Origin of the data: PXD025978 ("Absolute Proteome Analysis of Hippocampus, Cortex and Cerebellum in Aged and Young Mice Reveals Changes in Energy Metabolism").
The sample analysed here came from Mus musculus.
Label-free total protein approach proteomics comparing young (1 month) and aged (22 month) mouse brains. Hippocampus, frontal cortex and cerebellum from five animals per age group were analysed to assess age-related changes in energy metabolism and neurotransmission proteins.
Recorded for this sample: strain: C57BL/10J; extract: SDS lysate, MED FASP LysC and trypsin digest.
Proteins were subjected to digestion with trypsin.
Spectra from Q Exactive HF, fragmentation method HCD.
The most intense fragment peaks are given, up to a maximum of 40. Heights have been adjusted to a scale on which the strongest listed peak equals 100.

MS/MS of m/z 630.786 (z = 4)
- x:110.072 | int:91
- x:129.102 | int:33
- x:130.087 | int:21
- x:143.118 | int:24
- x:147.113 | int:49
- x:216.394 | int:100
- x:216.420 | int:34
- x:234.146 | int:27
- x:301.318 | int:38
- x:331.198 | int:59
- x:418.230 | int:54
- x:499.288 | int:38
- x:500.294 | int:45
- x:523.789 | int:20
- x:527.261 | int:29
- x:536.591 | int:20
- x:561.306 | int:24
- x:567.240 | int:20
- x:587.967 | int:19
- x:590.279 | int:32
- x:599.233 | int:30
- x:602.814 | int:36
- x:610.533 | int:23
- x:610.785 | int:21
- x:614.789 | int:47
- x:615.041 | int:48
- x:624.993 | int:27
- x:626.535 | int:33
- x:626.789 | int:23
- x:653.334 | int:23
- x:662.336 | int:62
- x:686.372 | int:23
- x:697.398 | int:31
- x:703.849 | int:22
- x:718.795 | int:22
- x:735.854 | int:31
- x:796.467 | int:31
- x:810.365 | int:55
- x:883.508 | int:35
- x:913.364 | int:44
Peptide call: AVGRLEAVSHTSDM[+15.9949]HCGYGDSPSK, 0.99
Mods: oxidation on M14
Elemental formula: C103H162N32O38S2
Calculated monoisotopic mass: 2519.1169 Da
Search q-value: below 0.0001
Protein's organism: Mus musculus
Fragment assignments: 110.07 -> H immonium | 662.34 -> b13++ | 331.20 -> y3 | 810.37 -> y8 | 418.23 -> y4 | 147.11 -> y1 | 615.04 -> prec-CH4SO++++ isotope | 614.79 -> prec-CH4SO++++ | 913.36 -> y9 | 883.51 -> b9 | 626.54 -> prec-NH3++++ | 129.10 -> y1-H2O | 590.28 -> y6 | 697.40 -> b7 | 796.47 -> b8 | 735.85 -> b14++ | 599.23 -> y11++ | 234.15 -> y2 | 143.12 -> a2 | 561.31 -> b11++ | 626.79 -> prec-NH3++++ isotope | 653.33 -> b13-H2O++ | 130.09 -> y1-NH3 | 536.59 -> b15+++ | 567.24 -> y11-CH4SO++